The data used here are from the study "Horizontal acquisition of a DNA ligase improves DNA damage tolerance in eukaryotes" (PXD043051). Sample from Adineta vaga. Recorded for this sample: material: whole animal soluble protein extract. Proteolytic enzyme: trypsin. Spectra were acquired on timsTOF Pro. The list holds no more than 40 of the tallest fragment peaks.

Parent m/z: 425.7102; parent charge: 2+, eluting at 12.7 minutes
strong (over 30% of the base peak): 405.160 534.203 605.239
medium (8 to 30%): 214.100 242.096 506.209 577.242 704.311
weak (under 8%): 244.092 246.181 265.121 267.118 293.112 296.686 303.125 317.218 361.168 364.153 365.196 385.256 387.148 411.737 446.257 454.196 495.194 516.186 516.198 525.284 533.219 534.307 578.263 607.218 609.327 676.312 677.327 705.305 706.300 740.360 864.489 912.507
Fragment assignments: nothing assigned
Candidates, best first: no confident match